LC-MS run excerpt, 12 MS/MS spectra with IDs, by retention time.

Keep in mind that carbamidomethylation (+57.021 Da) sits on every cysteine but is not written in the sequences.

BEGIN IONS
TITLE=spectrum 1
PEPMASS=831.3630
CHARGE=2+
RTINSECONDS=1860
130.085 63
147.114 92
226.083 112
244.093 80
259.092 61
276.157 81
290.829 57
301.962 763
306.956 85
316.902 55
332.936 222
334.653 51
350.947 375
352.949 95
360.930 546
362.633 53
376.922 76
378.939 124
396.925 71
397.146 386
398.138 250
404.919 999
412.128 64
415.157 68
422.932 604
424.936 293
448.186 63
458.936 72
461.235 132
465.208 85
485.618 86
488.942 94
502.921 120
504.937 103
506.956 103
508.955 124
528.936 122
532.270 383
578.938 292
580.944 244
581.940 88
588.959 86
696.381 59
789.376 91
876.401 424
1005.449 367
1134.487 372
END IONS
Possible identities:
1. ENNGLEESQEAGQEK - 99%
Elemental formula: C65H104N20O31
Bonds covered: 10 of 14
Fragment assignments:
y1 147.11
y2 276.16
y4 461.24
y5 532.27
y7 789.38
y8 876.40
y9 1005.45
y10 1134.49
b2 244.09
b4 415.16
y1-NH3 130.09
b2-H2O 226.08
b4-H2O 397.15
b4-NH3 398.14

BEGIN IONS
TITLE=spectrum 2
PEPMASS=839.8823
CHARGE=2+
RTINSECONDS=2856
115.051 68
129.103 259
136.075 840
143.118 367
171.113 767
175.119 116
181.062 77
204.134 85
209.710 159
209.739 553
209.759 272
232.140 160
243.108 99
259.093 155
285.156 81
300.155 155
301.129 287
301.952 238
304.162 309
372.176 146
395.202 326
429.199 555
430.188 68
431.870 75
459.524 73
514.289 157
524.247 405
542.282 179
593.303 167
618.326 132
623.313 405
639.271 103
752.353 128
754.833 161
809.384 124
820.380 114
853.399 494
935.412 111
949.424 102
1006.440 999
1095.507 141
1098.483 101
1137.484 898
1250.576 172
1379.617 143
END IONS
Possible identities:
1. AVEELMGESDDAKER - 99%
Elemental formula: C67H111N19O29S
Bonds covered: 10 of 14
Fragment assignments:
y1 175.12
y2 304.16
y5 618.33
y7 820.38
y8 949.42
y9 1006.44
y10 1137.48
y11 1250.58
y12 1379.62
y13^2+ 754.83
b2 171.11
b3 300.16
b4 429.20
b5 542.28
a2 143.12
a5 514.29
internal-EE 259.09
internal-EEL 372.18

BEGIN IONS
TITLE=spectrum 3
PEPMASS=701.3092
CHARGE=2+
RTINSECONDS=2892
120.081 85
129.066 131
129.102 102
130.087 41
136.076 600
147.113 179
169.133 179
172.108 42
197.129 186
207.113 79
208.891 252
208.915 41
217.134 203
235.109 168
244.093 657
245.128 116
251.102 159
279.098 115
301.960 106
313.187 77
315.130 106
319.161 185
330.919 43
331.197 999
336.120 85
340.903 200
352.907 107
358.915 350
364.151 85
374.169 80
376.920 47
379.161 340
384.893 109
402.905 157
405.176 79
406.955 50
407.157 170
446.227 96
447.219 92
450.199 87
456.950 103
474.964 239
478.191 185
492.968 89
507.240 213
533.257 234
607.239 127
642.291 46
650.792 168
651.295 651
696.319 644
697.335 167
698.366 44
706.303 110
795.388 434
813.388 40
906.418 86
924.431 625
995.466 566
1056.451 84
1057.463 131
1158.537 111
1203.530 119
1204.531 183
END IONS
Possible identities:
1. AGDYAEVYSDPSK - 99%
Elemental formula: C61H88N14O24
Bonds covered: 10 of 12
Fragment assignments:
y1 147.11
y3 331.20
y4 446.23
y5 533.26
y6 696.32
y7 795.39
y8 924.43
y9 995.47
y10 1158.54
b2 129.07
b3 244.09
b4 407.16
b5 478.19
b6 607.24
b7 706.30
y1-H2O 129.10
y1-NH3 130.09
y3-H2O 313.19
y8-H2O 906.42
a4 379.16
a5 450.20
internal-YA-CO 207.11
internal-YA 235.11
internal-YS 251.10
internal-DY 279.10
internal-GDY 336.12
internal-YAE 364.15
imm(Y) 136.08

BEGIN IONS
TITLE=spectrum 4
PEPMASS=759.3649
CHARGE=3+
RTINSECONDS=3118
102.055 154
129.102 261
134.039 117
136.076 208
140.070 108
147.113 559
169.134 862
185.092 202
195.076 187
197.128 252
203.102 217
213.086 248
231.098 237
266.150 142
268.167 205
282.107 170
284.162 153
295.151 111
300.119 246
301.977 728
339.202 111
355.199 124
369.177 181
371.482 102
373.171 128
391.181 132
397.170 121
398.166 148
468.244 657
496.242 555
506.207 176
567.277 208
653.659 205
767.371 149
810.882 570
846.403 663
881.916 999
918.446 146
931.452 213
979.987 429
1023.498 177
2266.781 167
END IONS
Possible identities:
1. ETSPVAASTEEQKGELIDEDK - 99%
Elemental formula: C94H154N24O41
Bonds covered: 11 of 20
Fragment assignments:
y1 147.11
y3 391.18
y4 506.21
y8 918.45
y13^2+ 767.37
y14^2+ 810.88
y15^2+ 846.40
y16^2+ 881.92
y17^2+ 931.45
y18^2+ 979.99
y18^3+ 653.66
y19^2+ 1023.50
b2 231.10
y1-H2O 129.10
y3-H2O 373.17
b2-H2O 213.09
b3-H2O 300.12
b4-H2O 397.17
b5-H2O 496.24
b6-H2O 567.28
a1 102.06
a2 203.10
internal-PV-CO 169.13
internal-SP 185.09
internal-PV 197.13
internal-SPV-H2O 266.15
internal-PVA 268.17
internal-SPV 284.16
internal-PVAA 339.20
internal-SPVA 355.20

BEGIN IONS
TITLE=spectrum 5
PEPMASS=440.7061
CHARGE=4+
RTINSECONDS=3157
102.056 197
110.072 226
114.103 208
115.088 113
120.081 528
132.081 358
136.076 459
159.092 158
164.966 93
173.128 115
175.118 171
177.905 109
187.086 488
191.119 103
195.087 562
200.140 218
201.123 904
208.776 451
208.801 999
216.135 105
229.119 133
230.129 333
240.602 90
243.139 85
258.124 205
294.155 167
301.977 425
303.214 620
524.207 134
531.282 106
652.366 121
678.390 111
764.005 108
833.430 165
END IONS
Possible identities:
1. GHVDDEEYHLFDKR - 90%
Elemental formula: C77H110N22O26
Bonds covered: 6 of 13
Fragment assignments:
y1 175.12
y2 303.21
y5 678.39
b2 195.09
b3 294.16
b5 524.21
imm(E) 102.06
imm(H) 110.07
imm(F) 120.08
imm(Y) 136.08

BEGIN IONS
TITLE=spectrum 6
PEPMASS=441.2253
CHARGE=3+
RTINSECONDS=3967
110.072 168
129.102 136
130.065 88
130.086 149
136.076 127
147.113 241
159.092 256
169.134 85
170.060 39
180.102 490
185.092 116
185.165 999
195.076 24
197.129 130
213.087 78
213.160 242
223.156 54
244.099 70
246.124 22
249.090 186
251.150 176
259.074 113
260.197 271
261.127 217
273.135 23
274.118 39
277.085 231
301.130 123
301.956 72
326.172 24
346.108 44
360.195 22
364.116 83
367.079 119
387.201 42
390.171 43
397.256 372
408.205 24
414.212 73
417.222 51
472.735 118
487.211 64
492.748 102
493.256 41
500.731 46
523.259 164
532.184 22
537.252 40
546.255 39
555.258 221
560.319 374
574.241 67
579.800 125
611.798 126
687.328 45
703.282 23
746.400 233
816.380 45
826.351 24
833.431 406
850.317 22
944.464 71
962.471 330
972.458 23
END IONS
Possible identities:
1. VLM(ox)ESWYHLK - 99%
Elemental formula: C62H92N14O16S
Bonds covered: 9 of 9
Fragment assignments:
y1 147.11
y2 260.20
y3 397.26
y4 560.32
y5 746.40
y6 833.43
y6^2+ 417.22
y7 962.47
y8^2+ 555.26
y9^2+ 611.80
y9^3+ 408.21
b2 213.16
b3 360.20
y1-H2O 129.10
y1-NH3 130.09
y7-H2O 944.46
y7-H2O^2+ 472.74
y8-CH4SO^2+ 523.26
y8-H2O^2+ 546.26
y9-CH4SO^2+ 579.80
a2 185.17
internal-HL-CO 223.16
internal-SW-CO 246.12
internal-M(ox)E-CO 249.09
internal-HL 251.15
internal-M(ox)E-H2O 259.07
internal-LM(ox) 261.13
internal-YH-CO 273.14
internal-SW 274.12
internal-M(ox)E 277.09
internal-YH 301.13
internal-M(ox)ES-H2O 346.11
internal-M(ox)ES 364.12
internal-LM(ox)E 390.17
internal-YHL 414.21
internal-WYH 487.21
internal-SWYH 574.24
imm(H) 110.07
imm(Y) 136.08
imm(W) 159.09

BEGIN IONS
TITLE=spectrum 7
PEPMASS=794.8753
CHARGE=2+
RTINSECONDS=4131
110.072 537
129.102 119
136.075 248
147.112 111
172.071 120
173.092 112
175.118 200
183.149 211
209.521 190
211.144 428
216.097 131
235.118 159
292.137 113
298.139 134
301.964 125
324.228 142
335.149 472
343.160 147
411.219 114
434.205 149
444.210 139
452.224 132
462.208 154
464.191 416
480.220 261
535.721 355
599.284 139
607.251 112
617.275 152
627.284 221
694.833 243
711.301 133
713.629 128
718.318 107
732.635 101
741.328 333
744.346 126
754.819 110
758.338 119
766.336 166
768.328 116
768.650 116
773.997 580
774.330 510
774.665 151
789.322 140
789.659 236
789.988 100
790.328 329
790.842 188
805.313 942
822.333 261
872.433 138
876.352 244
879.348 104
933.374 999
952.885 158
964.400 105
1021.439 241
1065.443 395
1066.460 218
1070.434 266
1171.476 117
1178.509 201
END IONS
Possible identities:
1. AEPLITMDTPEEDK - 90%
Elemental formula: C67H109N15O27S
Bonds covered: 8 of 13
Fragment assignments:
y1 147.11
y5 617.28
y6 718.32
y8 964.40
y9 1065.44
y10 1178.51
y12^2+ 694.83
b3 298.14
b4 411.22
y1-H2O 129.10
a2 173.09

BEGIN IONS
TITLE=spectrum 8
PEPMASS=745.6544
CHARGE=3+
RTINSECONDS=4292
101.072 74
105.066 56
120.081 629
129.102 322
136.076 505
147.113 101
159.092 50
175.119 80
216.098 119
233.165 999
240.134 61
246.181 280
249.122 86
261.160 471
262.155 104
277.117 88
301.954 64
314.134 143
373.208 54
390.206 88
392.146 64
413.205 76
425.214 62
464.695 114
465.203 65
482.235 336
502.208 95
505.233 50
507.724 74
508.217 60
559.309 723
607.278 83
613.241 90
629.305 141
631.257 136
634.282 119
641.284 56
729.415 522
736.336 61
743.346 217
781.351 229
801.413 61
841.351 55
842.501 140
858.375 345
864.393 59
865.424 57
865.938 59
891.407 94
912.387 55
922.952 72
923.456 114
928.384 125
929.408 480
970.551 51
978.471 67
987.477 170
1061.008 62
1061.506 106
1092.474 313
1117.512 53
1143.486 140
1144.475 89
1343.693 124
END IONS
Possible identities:
1. KFNDEFM(ox)SQYADNFGYSR - 99%
Elemental formula: C99H135N25O33S
Bonds covered: 15 of 17
Fragment assignments:
y1 175.12
y2 262.16
y3 425.21
y4 482.24
y5 629.31
y6 743.35
y7 858.38
y8 929.41
y8^2+ 465.20
y9 1092.47
b3 390.21
b4 505.23
b5 634.28
b6 781.35
b7 928.38
b7^2+ 464.70
b8^2+ 508.22
b9 1143.49
y7-NH3 841.35
y8-NH3 912.39
b7-CH4SO 864.39
internal-SQ 216.10
internal-EF-CO 249.12
internal-EF 277.12
internal-DEF 392.15
imm(Q) 101.07
imm(F) 120.08
imm(Y) 136.08

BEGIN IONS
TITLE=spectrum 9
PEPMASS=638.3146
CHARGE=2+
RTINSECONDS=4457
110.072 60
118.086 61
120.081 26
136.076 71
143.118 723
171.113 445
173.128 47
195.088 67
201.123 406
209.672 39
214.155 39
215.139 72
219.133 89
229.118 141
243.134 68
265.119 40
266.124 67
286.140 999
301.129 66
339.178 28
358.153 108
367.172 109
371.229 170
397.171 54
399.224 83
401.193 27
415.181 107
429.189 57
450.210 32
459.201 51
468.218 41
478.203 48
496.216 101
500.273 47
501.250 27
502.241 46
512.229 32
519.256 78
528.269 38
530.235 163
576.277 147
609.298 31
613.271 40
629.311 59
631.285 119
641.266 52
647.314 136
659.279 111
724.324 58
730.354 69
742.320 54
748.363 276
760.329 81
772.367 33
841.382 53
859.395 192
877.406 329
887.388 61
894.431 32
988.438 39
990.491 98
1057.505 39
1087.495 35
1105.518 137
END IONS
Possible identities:
1. GLDIETAGHYTV - 99%
Elemental formula: C56H86N14O20
Bonds covered: 10 of 11
Fragment assignments:
y1 118.09
y2 219.13
y4 519.26
y5 576.28
y6 647.31
y7 748.36
y8 877.41
y9 990.49
y10 1105.52
b2 171.11
b3 286.14
b4 399.22
b5 528.27
b6 629.31
b9 894.43
y2-H2O 201.12
y4-H2O 501.25
y7-H2O 730.35
y8-H2O 859.40
a2 143.12
a4 371.23
a5 500.27
internal-GH 195.09
internal-IE-CO 215.14
internal-LD 229.12
internal-IE 243.13
internal-YT 265.12
internal-AGH 266.12
internal-HY 301.13
internal-GHY 358.15
internal-TAGH 367.17
internal-AGHY 429.19
internal-GHYT 459.20
imm(H) 110.07
imm(Y) 136.08

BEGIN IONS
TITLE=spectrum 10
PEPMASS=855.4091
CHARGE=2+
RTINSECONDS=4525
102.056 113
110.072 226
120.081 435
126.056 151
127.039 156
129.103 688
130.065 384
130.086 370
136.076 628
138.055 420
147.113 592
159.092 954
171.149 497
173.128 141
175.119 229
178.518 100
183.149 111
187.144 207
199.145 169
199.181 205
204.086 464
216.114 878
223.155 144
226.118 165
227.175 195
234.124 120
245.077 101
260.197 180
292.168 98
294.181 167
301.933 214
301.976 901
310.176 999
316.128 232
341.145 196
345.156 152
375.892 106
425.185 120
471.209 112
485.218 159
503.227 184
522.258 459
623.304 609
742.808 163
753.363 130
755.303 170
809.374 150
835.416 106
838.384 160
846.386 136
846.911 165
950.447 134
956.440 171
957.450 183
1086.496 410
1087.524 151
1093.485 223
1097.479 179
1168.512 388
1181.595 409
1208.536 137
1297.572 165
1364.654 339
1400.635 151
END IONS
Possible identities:
1. LLWEAM(ox)DSIDQSTGK - 99%
Elemental formula: C73H116N18O27S
Bonds covered: 6 of 14
Fragment assignments:
y1 147.11
y8 835.42
y9 950.45
y10 1097.48
y11 1168.51
b2 227.18
y1-H2O 129.10
y1-NH3 130.09
a2 199.18
imm(E) 102.06
imm(W) 159.09

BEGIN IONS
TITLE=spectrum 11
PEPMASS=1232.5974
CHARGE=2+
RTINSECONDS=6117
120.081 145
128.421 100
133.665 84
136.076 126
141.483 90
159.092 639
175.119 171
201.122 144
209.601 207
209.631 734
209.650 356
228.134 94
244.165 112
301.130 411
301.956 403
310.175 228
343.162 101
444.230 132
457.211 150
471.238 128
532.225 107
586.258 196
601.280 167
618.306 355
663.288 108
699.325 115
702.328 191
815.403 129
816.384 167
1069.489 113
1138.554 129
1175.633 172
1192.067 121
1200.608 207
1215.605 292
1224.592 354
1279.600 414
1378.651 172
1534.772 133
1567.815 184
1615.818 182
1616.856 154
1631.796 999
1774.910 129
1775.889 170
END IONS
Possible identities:
1. GIWNFTNPGVVSHNEILEM(ox)YK - 99%
Elemental formula: C112H166N28O33S
Bonds covered: 10 of 20
Fragment assignments:
y2 310.18
y3 457.21
y4 586.26
y5 699.33
y10 1279.60
y11 1378.65
y13 1534.77
y14 1631.80
b4 471.24
b5 618.31
y10-CH4SO 1215.61
y14-CH4SO 1567.82
y19-H2O^2+ 1138.55
b5-NH3 601.28
b6-NH3 702.33
b7-NH3 816.38
b19-NH3^2+ 1069.49
precursor-CH4SO^2+ 1200.61
internal-WN 301.13
imm(F) 120.08
imm(Y) 136.08
imm(W) 159.09

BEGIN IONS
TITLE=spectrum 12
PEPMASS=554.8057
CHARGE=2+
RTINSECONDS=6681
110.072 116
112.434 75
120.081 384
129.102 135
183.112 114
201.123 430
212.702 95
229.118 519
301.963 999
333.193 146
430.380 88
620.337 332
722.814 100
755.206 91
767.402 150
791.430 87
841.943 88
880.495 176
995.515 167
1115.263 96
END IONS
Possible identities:
1. IDLFSSLWK - 99%
Elemental formula: C54H81N11O14
Bonds covered: 5 of 8
Fragment assignments:
y2 333.19
y5 620.34
y6 767.40
y7 880.50
y8 995.52
b2 229.12
y1-H2O 129.10
a2 201.12
imm(F) 120.08

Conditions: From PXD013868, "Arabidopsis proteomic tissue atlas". Derived from Arabidopsis thaliana. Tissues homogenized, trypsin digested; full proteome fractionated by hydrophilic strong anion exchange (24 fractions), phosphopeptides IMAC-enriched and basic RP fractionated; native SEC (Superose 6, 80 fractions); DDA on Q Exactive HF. Conditions of this sample: strain: Columbia-0; genotype: wild type. Proteolysis was carried out with trypsin. Fragmentation by HCD; spectra measured on Q Exactive HF.